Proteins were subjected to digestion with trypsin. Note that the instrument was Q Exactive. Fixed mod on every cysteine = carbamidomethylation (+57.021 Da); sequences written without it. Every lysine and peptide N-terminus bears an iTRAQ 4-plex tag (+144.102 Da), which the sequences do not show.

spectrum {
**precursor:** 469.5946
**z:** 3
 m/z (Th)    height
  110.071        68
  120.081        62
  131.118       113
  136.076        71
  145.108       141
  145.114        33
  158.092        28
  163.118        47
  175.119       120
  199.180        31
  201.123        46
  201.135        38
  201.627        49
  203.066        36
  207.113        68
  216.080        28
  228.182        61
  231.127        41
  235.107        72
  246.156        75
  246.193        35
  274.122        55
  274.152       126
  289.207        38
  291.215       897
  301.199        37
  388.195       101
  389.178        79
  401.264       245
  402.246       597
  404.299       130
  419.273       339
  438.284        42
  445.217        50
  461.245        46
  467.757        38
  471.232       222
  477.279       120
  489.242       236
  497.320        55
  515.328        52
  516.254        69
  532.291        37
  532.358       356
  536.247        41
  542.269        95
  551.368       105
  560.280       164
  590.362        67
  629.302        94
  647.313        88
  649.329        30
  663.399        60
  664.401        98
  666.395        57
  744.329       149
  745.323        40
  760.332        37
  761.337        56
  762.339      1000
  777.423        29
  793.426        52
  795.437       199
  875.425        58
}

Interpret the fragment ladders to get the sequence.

A neutral mass of 1405.762 Da follows from the precursor at m/z 469.5946 with charge 3+.

With water plus a proton (19.018) as the starting point, the y ladder from the C-terminus reads:
y1 291.215: +272.197 = K(+144.10)
y2 419.273: +128.058 = Q
y3 532.358: +113.085 = L/I
Last y ion to MH+: 874.41 = a gap of unknown composition

Series: b; read from: N-terminus; start: a proton (1.007):
b1 274.152: +273.145 = E with the terminal +144.10
b2 388.195: +114.043 = N
b3 489.242: +101.047 = T
b4 560.280: +71.038 = A
b5 647.313: +87.033 = S
b6 762.339: +115.026 = D
b7 875.425: +113.086 = L/I
From the last b ion to the whole peptide (MH+, less water): 513.33 = a gap of unknown composition

The matched sequence, ENTASDILQK, has a theoretical mass of 1405.766 Da. Note that the steps do not separate L from I.

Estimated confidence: 0.99
Peak labels: {"145.11": "tag ion", "201.63": "y2-NH3++", "203.07": "internal-SD", "246.16": "a1", "274.15": "b1", "291.22": "y1", "388.20": "b2", "401.26": "y2-H2O", "402.25": "y2-NH3", "419.27": "y2", "461.25": "a3", "471.23": "b3-H2O", "489.24": "b3", "515.33": "y3-NH3", "532.36": "y3", "542.27": "b4-H2O", "560.28": "b4", "629.30": "b5-H2O", "647.31": "b5", "744.33": "b6-H2O", "762.34": "b6", "875.43": "b7"}